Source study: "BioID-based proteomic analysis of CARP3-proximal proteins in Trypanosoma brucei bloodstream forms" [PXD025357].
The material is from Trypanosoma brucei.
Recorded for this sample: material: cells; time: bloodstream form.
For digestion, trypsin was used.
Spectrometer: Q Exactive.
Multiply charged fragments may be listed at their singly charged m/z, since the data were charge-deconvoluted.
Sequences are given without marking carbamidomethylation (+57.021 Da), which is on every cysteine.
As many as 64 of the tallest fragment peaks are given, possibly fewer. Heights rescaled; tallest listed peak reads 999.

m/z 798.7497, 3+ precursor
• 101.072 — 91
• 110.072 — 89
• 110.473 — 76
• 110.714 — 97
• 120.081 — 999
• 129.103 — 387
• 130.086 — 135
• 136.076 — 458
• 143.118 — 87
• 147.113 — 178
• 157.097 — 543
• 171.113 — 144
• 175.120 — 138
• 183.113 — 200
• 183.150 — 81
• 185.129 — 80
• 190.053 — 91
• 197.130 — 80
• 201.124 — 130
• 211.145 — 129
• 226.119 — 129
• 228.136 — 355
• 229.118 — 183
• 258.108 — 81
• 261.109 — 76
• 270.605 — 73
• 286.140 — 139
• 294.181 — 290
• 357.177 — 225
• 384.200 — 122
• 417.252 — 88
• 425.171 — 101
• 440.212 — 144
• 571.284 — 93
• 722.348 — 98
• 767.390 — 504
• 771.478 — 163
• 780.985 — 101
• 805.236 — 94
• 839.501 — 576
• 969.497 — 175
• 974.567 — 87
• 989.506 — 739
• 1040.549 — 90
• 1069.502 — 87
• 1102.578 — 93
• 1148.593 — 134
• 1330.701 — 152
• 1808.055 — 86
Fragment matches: y1+ = 147.113 | y2+ = 294.181 | y4+ = 571.284 | y8+ = 989.506 | y9+ = 1102.578 | y11+ = 1330.701 | b2+ = 157.097 | b3+ = 228.136 | b4+ = 357.177 | b19++ = 969.497 | y1-NH3+ = 130.086 | b5-H2O+ = 440.212 | a2+ = 129.103 | internal VA-CO = 143.118 | internal VA = 171.113 | internal TV-H2O = 183.113 | internal AI = 185.129 | internal TV = 201.124 | internal ID = 229.118 | internal GAE = 258.108 | imm(H) = 110.072 | imm(F) = 120.081 | imm(Y) = 136.076
Proposed peptide: VGAETVAEGHIDLISFAINYFK
Assignment confidence: 90%
Precursor error: +0.2 ppm
Bonds covered: 10 of 21
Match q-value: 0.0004
From protein: Inactive metacaspase-4 (MCA4, Q8T8E5)
Location: 11-32
Protein's organism: Trypanosoma brucei
Measured neutral mass: 2393.227 Da
Order taken from the database: V1-G2, T5-I11, D12-L13, S15-I18